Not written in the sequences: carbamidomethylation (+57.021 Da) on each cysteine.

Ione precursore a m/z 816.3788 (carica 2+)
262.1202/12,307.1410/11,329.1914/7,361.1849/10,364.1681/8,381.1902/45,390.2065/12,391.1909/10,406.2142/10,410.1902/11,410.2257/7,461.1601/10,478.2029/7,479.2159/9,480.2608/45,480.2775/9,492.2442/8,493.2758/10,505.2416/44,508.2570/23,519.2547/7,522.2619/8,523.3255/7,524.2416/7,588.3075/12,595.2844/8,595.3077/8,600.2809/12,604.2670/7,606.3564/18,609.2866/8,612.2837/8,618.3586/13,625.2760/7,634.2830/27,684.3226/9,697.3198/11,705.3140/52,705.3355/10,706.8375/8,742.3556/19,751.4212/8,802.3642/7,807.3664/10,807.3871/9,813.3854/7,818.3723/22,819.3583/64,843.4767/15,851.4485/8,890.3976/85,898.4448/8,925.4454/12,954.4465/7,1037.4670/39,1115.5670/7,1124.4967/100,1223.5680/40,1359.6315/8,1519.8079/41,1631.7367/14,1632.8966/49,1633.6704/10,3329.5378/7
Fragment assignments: 390.2065 y3+, 505.2416 y4+, 634.2830 y5+, 705.3140 y6+, 819.3583 y7+, 410.1902 y7++, 890.3976 y8+, 1037.4670 y9+, 1124.4967 y10+, 1223.5680 y11+, 612.2837 y11++, 262.1202 b3+, 508.2570 b5+, 595.2844 b6+, 742.3556 b7+, 813.3854 b8+, 705.3355 y13-H2O++, 480.2608 a5+, 807.3664 parent-H2O++, 1631.7367 parent+
Top candidate: GFGFVSFANAEDQSR (prob. 99%)
Monoisotopic mass: 1630.7376 Da; Explained intensity: 55%; Source protein: Single-stranded TG1-3 DNA-binding protein (tcg1, Q9HEQ9); Location: 260-274; Species: Schizosaccharomyces pombe; Measured neutral mass: 1630.743 Da; Stretches of unproven order: G1-G3, Q13-R15

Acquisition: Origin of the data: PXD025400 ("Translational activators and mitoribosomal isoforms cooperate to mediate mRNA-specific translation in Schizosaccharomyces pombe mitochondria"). The sample originates from Schizosaccharomyces pombe 927. Proteins were subjected to digestion with trypsin. Acquisition was done on timsTOF Pro.